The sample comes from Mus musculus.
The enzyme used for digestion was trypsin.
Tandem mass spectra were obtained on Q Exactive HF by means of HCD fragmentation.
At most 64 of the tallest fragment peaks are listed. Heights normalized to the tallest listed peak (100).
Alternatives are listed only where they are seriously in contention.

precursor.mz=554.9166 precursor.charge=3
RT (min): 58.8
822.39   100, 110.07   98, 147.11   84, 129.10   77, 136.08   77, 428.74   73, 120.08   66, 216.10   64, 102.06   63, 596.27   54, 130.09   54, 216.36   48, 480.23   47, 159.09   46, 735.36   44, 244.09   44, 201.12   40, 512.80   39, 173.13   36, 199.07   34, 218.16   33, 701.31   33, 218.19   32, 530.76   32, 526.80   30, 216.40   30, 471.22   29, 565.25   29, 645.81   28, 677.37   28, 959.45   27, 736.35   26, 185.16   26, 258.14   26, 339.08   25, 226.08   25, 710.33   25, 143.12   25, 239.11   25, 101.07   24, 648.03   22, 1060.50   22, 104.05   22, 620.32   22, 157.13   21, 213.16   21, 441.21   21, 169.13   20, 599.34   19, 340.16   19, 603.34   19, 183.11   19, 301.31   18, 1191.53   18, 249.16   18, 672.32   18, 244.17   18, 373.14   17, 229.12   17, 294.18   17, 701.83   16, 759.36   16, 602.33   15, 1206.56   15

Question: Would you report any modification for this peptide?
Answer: Negative.

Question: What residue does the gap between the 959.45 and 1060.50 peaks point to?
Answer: The distance between the peaks is 101.05, which fits the residue mass of threonine (T), 101.05.

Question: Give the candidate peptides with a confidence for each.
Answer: NEEVMTHSGLWRTC (confidence 0.99)

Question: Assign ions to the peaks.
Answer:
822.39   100 y7, 110.07   98 imm. H, 147.11   84 unknown, 129.10   77 unknown, 136.08   77 unknown, 428.74   73 unknown, 120.08   66 unknown, 216.10   64 a2, 102.06   63 imm. E, 596.27   54 y10(2+), 130.09   54 unknown, 216.36   48 unknown, 480.23   47 y8(2+), 159.09   46 imm. W, 735.36   44 y6, 244.09   44 b2, 201.12   40 unknown, 512.80   39 unknown, 173.13   36 unknown, 199.07   34 unknown, 218.16   33 unknown, 701.31   33 y12-H2O(2+), 218.19   32 unknown, 530.76   32 y9(2+), 526.80   30 unknown, 216.40   30 unknown, 471.22   29 y8-H2O(2+), 565.25   29 y4, 645.81   28 y11(2+), 677.37   28 unknown, 959.45   27 y8, 736.35   26 unknown, 185.16   26 unknown, 258.14   26 int. SGL, 339.08   25 unknown, 226.08   25 b2-H2O, 710.33   25 y12(2+), 143.12   25 unknown, 239.11   25 unknown, 101.07   24 unknown, 648.03   22 unknown, 1060.50   22 y9, 104.05   22 imm. M, 620.32   22 unknown, 157.13   21 unknown, 213.16   21 unknown, 441.21   21 unknown, 169.13   20 unknown, 599.34   19 unknown, 340.16   19 unknown, 603.34   19 unknown, 183.11   19 unknown, 301.31   18 unknown, 1191.53   18 y10, 249.16   18 unknown, 672.32   18 unknown, 244.17   18 unknown, 373.14   17 b3, 229.12   17 unknown, 294.18   17 unknown, 701.83   16 unknown, 759.36   16 unknown, 602.33   15 unknown, 1206.56   15 unknown

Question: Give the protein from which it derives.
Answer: Voltage-dependent calcium channel gamma-2 subunit (Cacng2, O88602), residues 54 to 67; number of other genes with the same peptide: 1.

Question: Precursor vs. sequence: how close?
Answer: Calculation gives m/z 554.9169, hence an error of -0.6 ppm.